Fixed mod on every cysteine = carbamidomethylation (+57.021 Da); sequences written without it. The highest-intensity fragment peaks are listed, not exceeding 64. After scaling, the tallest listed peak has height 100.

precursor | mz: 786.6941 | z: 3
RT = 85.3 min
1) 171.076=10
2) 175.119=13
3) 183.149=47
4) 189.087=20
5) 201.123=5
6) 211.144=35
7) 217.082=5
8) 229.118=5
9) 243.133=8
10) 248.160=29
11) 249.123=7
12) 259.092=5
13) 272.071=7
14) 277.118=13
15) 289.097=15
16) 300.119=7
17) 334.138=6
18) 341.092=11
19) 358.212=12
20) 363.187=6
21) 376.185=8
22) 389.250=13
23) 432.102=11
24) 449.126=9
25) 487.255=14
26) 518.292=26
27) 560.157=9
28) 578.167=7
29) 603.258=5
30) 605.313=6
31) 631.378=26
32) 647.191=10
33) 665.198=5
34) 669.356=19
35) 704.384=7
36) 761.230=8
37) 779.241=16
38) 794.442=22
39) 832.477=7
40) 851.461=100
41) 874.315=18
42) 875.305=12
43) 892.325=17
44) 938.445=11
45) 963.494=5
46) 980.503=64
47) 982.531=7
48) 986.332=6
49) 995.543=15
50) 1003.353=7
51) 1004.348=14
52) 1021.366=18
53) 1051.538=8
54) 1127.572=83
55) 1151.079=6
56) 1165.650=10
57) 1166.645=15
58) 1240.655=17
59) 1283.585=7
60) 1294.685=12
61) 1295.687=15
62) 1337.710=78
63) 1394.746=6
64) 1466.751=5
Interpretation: no peptide assigned
Neutral mass: 2357.060 Da

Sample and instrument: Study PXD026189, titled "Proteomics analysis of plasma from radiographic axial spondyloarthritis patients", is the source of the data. The sample is from Homo sapiens. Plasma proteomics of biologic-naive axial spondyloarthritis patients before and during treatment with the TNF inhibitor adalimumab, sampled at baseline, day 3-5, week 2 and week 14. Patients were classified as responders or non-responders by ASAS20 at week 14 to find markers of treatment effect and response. Proteins were digested with trypsin. Spectra from Q Exactive HF.